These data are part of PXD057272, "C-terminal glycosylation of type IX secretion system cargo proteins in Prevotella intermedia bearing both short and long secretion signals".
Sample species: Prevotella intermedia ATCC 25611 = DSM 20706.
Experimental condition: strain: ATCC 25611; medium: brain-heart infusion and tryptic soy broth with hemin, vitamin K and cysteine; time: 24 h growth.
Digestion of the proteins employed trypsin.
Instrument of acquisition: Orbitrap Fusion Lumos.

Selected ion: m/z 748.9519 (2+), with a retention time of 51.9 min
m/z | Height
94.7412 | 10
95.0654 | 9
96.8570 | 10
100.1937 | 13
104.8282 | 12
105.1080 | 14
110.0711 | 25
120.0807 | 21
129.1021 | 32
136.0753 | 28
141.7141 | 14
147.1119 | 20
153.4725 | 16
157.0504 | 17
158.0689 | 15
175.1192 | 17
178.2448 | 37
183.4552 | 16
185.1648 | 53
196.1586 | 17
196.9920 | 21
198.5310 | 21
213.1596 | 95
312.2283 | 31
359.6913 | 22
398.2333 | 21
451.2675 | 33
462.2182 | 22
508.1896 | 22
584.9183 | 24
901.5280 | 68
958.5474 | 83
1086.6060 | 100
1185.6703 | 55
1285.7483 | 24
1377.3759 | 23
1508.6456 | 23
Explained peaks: y1 = 175.1192, y9 = 901.5280, y9++ = 451.2675, y10 = 958.5474, y12 = 1086.6060, y13 = 1185.6703, b2 = 213.1596, b3 = 312.2283, a2 = 185.1648, imm F = 120.0807
Potential peptides:
1. VIVVGAGPGGLFAALR, 90%
Modified residues: none
Calculated mass: 1495.8875 Da
Error: +1.2 ppm
Bonds covered: 6 of 15
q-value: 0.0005
Neutral mass: 1495.889 Da
Order taken from the database: V1-I2, G5-A6, P8-L15